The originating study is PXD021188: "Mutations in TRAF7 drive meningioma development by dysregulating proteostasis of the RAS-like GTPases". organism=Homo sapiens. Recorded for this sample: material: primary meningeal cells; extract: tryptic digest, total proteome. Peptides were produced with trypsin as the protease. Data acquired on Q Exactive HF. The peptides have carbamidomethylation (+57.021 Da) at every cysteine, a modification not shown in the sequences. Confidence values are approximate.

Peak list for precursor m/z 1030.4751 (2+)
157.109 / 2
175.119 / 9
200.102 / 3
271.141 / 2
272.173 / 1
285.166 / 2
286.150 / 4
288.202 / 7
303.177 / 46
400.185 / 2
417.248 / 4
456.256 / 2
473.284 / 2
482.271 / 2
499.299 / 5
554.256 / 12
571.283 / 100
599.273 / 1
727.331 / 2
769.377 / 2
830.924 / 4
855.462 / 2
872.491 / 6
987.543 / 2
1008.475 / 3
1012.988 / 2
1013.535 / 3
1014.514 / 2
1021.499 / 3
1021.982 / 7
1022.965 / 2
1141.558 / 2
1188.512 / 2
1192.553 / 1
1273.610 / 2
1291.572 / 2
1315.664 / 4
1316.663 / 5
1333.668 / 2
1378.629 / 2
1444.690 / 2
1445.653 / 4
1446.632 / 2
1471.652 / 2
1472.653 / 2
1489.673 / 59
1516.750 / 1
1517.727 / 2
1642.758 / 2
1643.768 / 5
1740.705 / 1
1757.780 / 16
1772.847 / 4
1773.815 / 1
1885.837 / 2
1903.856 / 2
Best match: REGIDPTPYYWYTDQR
Posterior probability: 99%
Other contenders: none
Chemical formula: C94H130N24O29 | Calculated mass: 2058.9436 Da | Mass error: -3.8 ppm | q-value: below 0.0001 | From protein: Asparagine--tRNA ligase, cytoplasmic (NARS1, O43776) | Taxon: Homo sapiens | Precursor neutral mass: 2058.936 Da
Identified fragments:
  157.109 y_1-H2O
  175.119 y_1
  285.166 y_2-H2O
  286.150 b_2
  303.177 y_2
  456.256 b_4
  554.256 b_5-NH3
  571.283 b_5
  769.377 b_7
  1192.553 b_10
  1291.572 y_9
  1378.629 b_11
  1471.652 y_11-H2O
  1472.653 y_11-NH3
  1489.673 y_11
  1642.758 b_13
  1757.780 b_14
  1885.837 b_15
  1903.856 y_15